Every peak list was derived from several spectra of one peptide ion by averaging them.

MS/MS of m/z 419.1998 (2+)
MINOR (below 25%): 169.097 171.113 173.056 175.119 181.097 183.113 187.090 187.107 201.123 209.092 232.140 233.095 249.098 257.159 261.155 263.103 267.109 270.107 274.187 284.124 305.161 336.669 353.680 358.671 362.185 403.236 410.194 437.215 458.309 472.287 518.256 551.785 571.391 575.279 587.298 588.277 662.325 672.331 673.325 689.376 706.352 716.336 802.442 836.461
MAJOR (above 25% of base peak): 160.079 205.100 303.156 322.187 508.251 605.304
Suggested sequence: MTPADFR
ID confidence: near certain
Could also be: nothing close
Mods: none; Formula: C36H56N10O11S; Intensity explained: 73%; Backbone bonds with an ion: 6 of 6
Fragment annotation:
ion	m/z
internal-PA	169.097
y1	175.119
a2	205.100
b2	233.095
internal-DF	263.103
internal-PAD	284.124
y5(2+)	303.156
y2-17	305.161
y2	322.187
y6(2+)	353.680
p-18(2+)	410.194
y3	437.215
y4	508.251
y5-18	587.298
y5-17	588.277
y5	605.304
y6	706.352

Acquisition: Sample: Escherichia coli. Peptide fragmentation: HCD.